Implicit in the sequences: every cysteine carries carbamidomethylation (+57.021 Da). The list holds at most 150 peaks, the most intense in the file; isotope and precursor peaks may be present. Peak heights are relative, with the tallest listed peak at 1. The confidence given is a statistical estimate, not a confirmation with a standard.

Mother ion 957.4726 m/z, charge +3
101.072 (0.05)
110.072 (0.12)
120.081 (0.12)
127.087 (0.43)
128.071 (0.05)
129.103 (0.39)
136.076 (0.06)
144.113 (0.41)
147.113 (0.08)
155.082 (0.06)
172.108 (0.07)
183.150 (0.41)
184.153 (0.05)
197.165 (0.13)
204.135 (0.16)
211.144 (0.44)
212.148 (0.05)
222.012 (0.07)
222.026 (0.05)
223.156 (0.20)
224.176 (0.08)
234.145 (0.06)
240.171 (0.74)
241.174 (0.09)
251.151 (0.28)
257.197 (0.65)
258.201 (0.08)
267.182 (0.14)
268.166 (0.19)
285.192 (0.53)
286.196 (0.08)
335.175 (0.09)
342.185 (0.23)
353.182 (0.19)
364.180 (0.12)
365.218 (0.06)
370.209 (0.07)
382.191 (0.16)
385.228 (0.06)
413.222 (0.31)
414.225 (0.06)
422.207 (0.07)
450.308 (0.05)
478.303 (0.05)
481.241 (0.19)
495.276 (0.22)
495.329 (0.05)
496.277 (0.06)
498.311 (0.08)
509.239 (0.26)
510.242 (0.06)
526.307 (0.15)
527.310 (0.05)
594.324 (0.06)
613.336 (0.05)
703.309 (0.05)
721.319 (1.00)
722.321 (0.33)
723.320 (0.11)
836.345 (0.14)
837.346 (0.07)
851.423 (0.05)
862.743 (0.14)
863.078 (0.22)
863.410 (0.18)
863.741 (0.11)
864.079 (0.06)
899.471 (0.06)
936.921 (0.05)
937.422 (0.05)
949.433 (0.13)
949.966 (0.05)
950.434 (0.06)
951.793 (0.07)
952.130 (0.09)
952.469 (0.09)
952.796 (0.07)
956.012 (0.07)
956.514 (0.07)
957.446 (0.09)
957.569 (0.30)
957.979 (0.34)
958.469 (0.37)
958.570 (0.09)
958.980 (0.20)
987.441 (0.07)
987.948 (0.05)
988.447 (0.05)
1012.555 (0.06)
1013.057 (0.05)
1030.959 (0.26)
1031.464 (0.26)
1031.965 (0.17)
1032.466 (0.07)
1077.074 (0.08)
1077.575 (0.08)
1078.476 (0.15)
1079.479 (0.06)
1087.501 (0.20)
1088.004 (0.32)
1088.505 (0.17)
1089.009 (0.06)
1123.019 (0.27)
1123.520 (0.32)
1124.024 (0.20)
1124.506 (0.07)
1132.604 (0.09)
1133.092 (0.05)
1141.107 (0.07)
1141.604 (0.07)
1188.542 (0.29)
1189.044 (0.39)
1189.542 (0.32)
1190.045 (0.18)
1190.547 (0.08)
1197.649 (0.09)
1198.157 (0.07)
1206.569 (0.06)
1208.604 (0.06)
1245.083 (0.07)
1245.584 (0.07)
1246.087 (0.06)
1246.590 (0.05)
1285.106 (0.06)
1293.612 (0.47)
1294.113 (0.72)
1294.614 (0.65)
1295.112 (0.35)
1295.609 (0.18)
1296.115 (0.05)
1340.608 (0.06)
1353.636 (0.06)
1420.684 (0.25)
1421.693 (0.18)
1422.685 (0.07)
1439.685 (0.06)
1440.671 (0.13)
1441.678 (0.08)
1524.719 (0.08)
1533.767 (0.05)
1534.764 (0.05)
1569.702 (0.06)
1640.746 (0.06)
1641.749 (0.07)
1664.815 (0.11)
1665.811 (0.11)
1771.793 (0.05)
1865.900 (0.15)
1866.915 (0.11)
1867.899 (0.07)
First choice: [Carbamyl]-KLPLMALSTTMAESFKELDPDSSMGK
ID confidence: confident, 99%
Also possible: -
Precursor mass error: +1.7 ppm
Cleavages seen: 24 of 25
Peak identities: 147.11 is y1+, 204.14 is y2+, 335.18 is y3+, 422.21 is y4+, 509.24 is y5+, 721.32 is y7+, 836.35 is y8+, 949.43 is y9+, 1078.48 is y10+, 1206.57 is y11+, 1353.64 is y12+, 1440.67 is y13+, 1569.70 is y14+, 1640.75 is y15+, 1771.79 is y16+, 936.92 is y17++, 987.44 is y18++, 1030.96 is y19++, 1087.50 is y20++, 1123.02 is y21++, 1188.54 is y22++, 1245.08 is y23++, 1293.61 is y24++, 862.74 is y24+++, 172.11 is b1+, 285.19 is b2+, 495.33 is b4+, 129.10 is y1-H2O+, 703.31 is y7-H2O+, 1285.11 is y24-NH3++, 267.18 is b2-H2O+, 268.17 is b2-NH3+, 365.22 is b3-NH3+, 478.30 is b4-NH3+, 144.11 is a1+, 257.20 is a2+, 951.79 is precursor-NH3+++, 183.15 is internal LP-CO, 211.14 is internal LP, 342.19 is internal PLM, 413.22 is internal PLMA, 526.31 is internal PLMAL, 613.34 is internal PLMALS, 120.08 is F immonium, 184.15 is internal LP-CO isotope, 212.15 is internal LP isotope, 258.20 is a2+ isotope, 286.20 is b2+ isotope, 414.23 is internal PLMA isotope, 510.24 is y5+ isotope, 527.31 is internal PLMAL isotope, 722.32 is y7+ isotope, 723.32 is y7+ 2nd isotope, 837.35 is y8+ isotope, 863.08 is y24+++ isotope, 863.41 is y24+++ 2nd isotope, 863.74 is y24+++ 3rd isotope, 937.42 is y17++ isotope, 950.43 is y9+ isotope, 952.13 is precursor-NH3+++ isotope, 952.47 is precursor-NH3+++ 2nd isotope, 952.80 is precursor-NH3+++ 3rd isotope, 987.95 is y18++ isotope, 988.45 is y18++ 2nd isotope, 1031.46 is y19++ isotope, 1031.97 is y19++ 2nd isotope, 1032.47 is y19++ 3rd isotope, 1079.48 is y10+ isotope, 1088.00 is y20++ isotope, 1088.51 is y20++ 2nd isotope, 1089.01 is y20++ 3rd isotope, 1123.52 is y21++ isotope, 1124.02 is y21++ 2nd isotope, 1189.04 is y22++ isotope, 1189.54 is y22++ 2nd isotope, 1190.05 is y22++ 3rd isotope, 1245.58 is y23++ isotope, 1246.09 is y23++ 2nd isotope, 1246.59 is y23++ 3rd isotope, 1294.11 is y24++ isotope, 1294.61 is y24++ 2nd isotope, 1295.11 is y24++ 3rd isotope, 1441.68 is y13+ isotope, 1641.75 is y15+ isotope

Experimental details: Organism(s): Homo sapiens. Experimental condition: material: bladder tissue; method: LC-MS/MS, Q Exactive HF. Enzyme used for proteolysis: trypsin. MS2 fragmentation method: HCD.